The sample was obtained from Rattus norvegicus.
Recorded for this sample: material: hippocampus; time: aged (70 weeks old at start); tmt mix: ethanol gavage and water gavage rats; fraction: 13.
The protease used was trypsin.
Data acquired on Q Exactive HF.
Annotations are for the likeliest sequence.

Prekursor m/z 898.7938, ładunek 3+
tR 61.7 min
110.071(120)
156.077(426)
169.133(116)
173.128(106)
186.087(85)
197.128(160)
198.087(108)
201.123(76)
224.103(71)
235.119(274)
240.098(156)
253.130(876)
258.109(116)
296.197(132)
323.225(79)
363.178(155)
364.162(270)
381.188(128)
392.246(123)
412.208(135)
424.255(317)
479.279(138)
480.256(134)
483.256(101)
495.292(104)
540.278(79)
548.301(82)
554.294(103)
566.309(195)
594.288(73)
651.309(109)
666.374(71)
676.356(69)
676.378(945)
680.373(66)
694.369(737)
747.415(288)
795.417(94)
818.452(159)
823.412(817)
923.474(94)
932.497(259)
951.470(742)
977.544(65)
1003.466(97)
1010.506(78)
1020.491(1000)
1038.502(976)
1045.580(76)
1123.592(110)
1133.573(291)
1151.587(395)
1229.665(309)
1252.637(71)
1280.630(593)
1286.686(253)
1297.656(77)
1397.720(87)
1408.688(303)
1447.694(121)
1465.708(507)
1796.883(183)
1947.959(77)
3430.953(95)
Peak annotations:
156.077  y1
253.130  y2
381.188  y3
480.256  y4
676.378  y6
747.415  y7
818.452  y8
932.497  y9
1045.580  y10
1229.665  y12
1286.686  y13
392.246  b1
479.279  b2
566.309  b3
694.369  b4
823.412  b5
951.470  b6
1038.502  b7
1151.587  b8
1280.630  b9
1408.688  b10
1465.708  b11
1947.959  b16
235.119  y2-H2O
363.178  y3-H2O
364.162  y3-NH3
1397.720  y14-NH3
548.301  b3-H2O
676.356  b4-H2O
1020.491  b7-H2O
1133.573  b8-H2O
1447.694  b11-H2O
666.374  a4
795.417  a5
923.474  a6
1010.506  a7
1123.592  a8
1252.637  a9
169.133  int(PV-CO)
173.128  int(SL-CO)
186.087  int(QG)
197.128  int(PV)
201.123  int(SL)
240.098  int(QE-H2O)
258.109  int(QE)
296.197  int(PVV)
424.255  int(PVVQ)
483.256  int(PSLNA)
554.294  int(PSLNAA)
110.071  H immonium
Plausible peptides:
1. (tmtpro)-SSSQEQSLEQGPSLNAAPVVQPH | 99%
Chemical formula: C108[13C]7H185N31[15N]2O41 | Monoisotopic mass: 2693.3581 Da | Precursor error: +0.5 ppm | Cleavages seen: 20 of 22 | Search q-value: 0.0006 | Neutral mass: 2693.360 Da | Order not shown by the fragments: P12-S13, P18-V19